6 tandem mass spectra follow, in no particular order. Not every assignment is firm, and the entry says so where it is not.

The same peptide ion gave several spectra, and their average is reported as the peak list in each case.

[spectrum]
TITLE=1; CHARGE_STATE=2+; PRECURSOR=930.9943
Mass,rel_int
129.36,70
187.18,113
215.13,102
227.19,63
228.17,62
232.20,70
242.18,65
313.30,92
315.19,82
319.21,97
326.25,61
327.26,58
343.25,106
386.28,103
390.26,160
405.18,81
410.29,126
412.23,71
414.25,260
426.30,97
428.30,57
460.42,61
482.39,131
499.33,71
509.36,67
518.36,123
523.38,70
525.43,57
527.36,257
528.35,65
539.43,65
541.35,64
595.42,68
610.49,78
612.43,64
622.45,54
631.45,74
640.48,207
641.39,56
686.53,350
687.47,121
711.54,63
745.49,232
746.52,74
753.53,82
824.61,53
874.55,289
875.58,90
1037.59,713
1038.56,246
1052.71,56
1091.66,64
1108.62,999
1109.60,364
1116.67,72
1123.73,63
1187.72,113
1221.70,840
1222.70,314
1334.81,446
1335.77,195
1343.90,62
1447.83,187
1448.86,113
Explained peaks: 1108.62 = y10+, 1221.70 = y11+, 1037.59 = y9+, 1334.81 = y12+, 1109.60 = y10+ isotope, 1222.70 = y11+ isotope, 874.55 = y8+, 414.25 = b5+, 527.36 = b6+, 1038.56 = y9+ isotope, 745.49 = y7+, 640.48 = b7+, 1335.77 = y12+ isotope, 1447.83 = y13+, 390.26 = y4+, 518.36 = y5+, 1448.86 = y13+ isotope, 187.18 = a2+, 343.25 = b4+, 386.28 = a5+, 215.13 = b2+, 319.21 = y3+, 875.58 = y8+ isotope, 753.53 = b8+, 315.19 = a4+, 746.52 = y7+ isotope, 631.45 = y6+, 1116.67 = b11+, 499.33 = a6+, 232.20 = y2+, 509.36 = b6-H2O+, 528.35 = b6+ isotope, 612.43 = a7+, 1091.66 = y10-NH3+, 1343.90 = b13+, 326.25 = b4-NH3+, 641.39 = b7+ isotope, 622.45 = b7-H2O+, 824.61 = b9+
Peptide candidates: {"DVAGALLLAYENLQASGR": "99%"}
Backbone bonds with an ion: 14 of 17

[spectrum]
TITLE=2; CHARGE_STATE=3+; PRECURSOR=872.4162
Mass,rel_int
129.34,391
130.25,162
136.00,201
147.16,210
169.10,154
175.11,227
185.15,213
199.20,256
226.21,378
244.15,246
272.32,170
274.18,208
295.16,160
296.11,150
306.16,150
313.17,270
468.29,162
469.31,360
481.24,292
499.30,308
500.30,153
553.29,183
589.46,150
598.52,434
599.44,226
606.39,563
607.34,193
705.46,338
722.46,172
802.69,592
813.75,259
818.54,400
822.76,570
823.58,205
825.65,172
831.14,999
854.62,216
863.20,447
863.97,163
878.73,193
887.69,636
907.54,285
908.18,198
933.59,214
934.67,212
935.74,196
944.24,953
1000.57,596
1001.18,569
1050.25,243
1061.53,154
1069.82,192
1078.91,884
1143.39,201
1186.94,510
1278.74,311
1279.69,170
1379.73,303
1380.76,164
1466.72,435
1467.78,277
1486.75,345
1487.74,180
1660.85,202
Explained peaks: 831.14 = y14++, 944.24 = y16++, 1078.91 = y19++, 887.69 = y15++, 1000.57 = y17++, 802.69 = y13++, 606.39 = y4+, 1186.94 = y21++, 1466.72 = y12+, 818.54 = y6+, 226.21 = b2-H2O+, 469.31 = y3+, 705.46 = y5+, 1278.74 = y10+, 499.30 = b5-H2O+, 1379.73 = y11+, 1467.78 = y12+ isotope, 313.17 = b3-H2O+, 244.15 = b2+, 1050.25 = y18++, 175.11 = y1+, 933.59 = y7+, 1660.85 = y14+, 1143.39 = y20++, 607.34 = y4+ isotope, 878.73 = y15-H2O++, 1069.82 = y19-H2O++, 1279.69 = y10+ isotope, 1380.76 = y11+ isotope, 1061.53 = y8+, 306.16 = y2+
Peptide candidates: {"ENSEGVILLGHSTGC(+57.02)QDIVHYMR": "99%"}
Backbone bonds with an ion: 20 of 22

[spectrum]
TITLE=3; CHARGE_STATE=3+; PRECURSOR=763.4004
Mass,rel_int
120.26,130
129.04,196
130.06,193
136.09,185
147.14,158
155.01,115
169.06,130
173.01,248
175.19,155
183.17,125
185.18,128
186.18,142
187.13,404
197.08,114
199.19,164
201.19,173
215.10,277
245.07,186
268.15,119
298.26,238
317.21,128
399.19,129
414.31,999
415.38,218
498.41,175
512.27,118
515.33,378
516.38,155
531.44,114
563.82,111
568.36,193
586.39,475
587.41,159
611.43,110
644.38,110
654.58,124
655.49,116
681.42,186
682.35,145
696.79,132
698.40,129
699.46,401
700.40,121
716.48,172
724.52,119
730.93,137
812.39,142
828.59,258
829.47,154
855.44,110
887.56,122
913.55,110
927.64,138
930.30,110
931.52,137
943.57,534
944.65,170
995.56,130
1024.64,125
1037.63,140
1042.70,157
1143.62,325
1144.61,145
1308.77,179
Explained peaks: 414.31 = y4+, 943.57 = y9+, 586.39 = y6+, 699.46 = y7+, 515.33 = y5+, 1143.62 = y11+, 828.59 = y8+, 415.38 = y4+ isotope, 568.36 = y6-H2O+, 245.07 = a3+ or b5++, 681.42 = y7-H2O+, 944.65 = y9+ isotope, 587.41 = y6+ isotope, 147.14 = y1+, 1042.70 = y10+, 516.38 = y5+ isotope, 829.47 = y8+ isotope, 1144.61 = y11+ isotope, 812.39 = b8-H2O+, 186.18 = b2+, 931.52 = b9+, 730.93 = b14++, 169.06 = b2-NH3+, 317.21 = y3+, 1024.64 = y10-H2O+, 887.56 = b17++, 700.40 = y7+ isotope, 913.55 = b9-H2O+
Peptide candidates: {"ANSESN(+0.98)IITTITVDEIATPGLK": "55%", "AN(+0.98)SESNIITTITVDEIATPGLK": "40%"}

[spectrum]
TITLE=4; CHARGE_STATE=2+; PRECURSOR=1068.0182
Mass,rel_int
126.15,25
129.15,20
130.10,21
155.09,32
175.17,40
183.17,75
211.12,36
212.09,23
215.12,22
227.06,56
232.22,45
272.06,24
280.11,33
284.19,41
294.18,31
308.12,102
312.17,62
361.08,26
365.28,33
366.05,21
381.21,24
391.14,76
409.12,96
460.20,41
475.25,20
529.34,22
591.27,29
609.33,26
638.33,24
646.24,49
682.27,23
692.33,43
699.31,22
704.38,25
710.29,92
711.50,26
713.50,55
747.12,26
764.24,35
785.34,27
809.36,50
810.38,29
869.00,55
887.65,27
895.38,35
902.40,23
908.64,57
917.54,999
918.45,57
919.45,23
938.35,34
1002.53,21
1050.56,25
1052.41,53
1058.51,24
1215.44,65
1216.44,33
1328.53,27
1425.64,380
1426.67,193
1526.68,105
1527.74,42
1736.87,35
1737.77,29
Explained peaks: 917.54 = y16++, 1425.64 = y12+, 1426.67 = y12+ isotope, 1526.68 = y13+, 710.29 = b7+, 1215.44 = y10+, 713.50 = y12++, 869.00 = y15++, 1052.41 = y9+, 809.36 = y7+, 646.24 = y6+, 232.22 = y2+, 692.33 = b7-H2O+, 1527.74 = y13+ isotope, 460.20 = y4+, 284.19 = b3-H2O+, 175.17 = y1+, 1736.87 = y15+, 938.35 = y8+, 1216.44 = y10+ isotope, 155.09 = b2-H2O+, 810.38 = y7+ isotope, 1737.77 = y15+ isotope, 591.27 = b6-H2O+, 1328.53 = y11+, 609.33 = b6+, 361.08 = y3+, 381.21 = b4-H2O+, 682.27 = a7+, 902.40 = b9-H2O+, 215.12 = y2-NH3+
Peptide candidates: {"ATEPPITPIYNEYGEVEGR": "99%"}
Backbone bonds with an ion: 14 of 18

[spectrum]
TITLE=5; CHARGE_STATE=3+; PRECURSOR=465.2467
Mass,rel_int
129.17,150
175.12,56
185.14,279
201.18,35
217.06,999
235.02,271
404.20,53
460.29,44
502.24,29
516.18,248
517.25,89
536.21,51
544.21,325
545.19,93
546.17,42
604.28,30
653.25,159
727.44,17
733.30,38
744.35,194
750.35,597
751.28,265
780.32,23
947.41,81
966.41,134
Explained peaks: 750.35 = y7+, 185.14 = b2+, 751.28 = y7+ isotope, 516.18 = y5+, 653.25 = y6+, 129.17 = y1-H2O+, 517.25 = y5+ isotope, 947.41 = y9-H2O+, 404.20 = y11+++, 536.21 = b10-H2O++, 733.30 = y7-NH3+
Peptide candidates: {"AIMINTPHNPTGK": "99%"}
Backbone bonds with an ion: 4 of 12

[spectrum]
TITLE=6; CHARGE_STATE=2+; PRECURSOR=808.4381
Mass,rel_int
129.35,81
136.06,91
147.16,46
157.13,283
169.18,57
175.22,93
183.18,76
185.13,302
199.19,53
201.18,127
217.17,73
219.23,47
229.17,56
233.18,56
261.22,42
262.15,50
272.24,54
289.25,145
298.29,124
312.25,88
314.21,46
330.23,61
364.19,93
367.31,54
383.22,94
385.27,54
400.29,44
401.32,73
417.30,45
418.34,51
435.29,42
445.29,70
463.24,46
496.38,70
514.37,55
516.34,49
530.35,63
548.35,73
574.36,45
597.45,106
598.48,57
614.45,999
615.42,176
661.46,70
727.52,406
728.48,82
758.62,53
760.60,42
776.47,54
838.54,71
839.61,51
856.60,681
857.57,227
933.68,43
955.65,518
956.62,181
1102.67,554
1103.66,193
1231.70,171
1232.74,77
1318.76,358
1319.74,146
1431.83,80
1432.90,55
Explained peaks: 614.45 = y5+, 856.60 = y7+, 1102.67 = y9+, 955.65 = y8+, 727.52 = y6+, 1318.76 = y11+, 185.13 = b2+, 157.13 = a2+ or y1-H2O+, 857.57 = y7+ isotope, 1103.66 = y9+ isotope, 956.62 = y8+ isotope, 615.42 = y5+ isotope, 1231.70 = y10+, 1319.74 = y11+ isotope, 289.25 = y2+, 298.29 = b3+, 597.45 = y5-NH3+, 175.22 = y1+, 728.48 = y6+ isotope, 1431.83 = y12+, 1232.74 = y10+ isotope, 401.32 = y3-NH3+, 838.54 = y7-H2O+, 496.38 = b5-H2O+, 661.46 = b6+, 1432.90 = y12+ isotope, 514.37 = b5+, 385.27 = b4+, 272.24 = y2-NH3+, 367.31 = b4-H2O+, 418.34 = y3+, 400.29 = y3-H2O+, 760.60 = b7+
Peptide candidates: {"AILSEFVEIPVENR": "99%"}
Backbone bonds with an ion: 11 of 13

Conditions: The sample was obtained from Zea mays. For these spectra the fragmentation method was HCD. The fragment scans are low resolution (about ±0.5 m/z).